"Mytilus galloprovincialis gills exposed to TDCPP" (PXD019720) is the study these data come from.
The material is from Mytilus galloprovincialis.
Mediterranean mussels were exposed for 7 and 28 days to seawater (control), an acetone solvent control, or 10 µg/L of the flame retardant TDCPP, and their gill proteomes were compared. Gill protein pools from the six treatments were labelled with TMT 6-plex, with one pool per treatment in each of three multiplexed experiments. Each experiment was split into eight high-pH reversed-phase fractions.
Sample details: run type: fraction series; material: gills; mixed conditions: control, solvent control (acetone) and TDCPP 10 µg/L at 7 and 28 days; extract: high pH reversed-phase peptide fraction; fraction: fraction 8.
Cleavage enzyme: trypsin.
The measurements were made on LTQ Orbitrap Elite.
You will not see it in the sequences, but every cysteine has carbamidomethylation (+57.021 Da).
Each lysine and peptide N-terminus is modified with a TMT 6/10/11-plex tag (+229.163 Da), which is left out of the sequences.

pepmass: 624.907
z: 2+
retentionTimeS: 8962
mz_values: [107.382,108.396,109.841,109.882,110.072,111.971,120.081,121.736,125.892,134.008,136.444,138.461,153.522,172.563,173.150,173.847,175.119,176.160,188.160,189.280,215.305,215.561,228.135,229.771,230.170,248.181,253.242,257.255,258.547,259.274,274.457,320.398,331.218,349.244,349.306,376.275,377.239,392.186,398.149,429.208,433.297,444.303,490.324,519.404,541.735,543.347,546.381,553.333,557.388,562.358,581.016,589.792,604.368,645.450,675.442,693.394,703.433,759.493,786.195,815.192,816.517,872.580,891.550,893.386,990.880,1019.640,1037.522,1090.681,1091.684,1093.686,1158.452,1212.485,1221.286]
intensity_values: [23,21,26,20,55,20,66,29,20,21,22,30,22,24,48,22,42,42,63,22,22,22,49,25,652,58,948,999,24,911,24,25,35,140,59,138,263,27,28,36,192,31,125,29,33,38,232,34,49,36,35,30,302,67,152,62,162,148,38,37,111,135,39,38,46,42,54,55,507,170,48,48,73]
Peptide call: FLNVIGK
Posterior probability: 95%
Close rivals: -
Elemental formula: C54[13C]8H103N11[15N]2O13
Matched intensity: 35%
Cleavages seen: 6 of 6
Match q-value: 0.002
What each peak is:
* 120.081 = imm(F)
* 230.170 = intact tag
* 349.244 = a1
* 376.275 = y1
* 377.239 = b1
* 433.297 = y2
* 490.324 = b2
* 546.381 = y3
* 604.368 = b3
* 645.450 = y4
* 675.442 = a4
* 703.433 = b4
* 759.493 = y5
* 816.517 = b5
* 872.580 = y6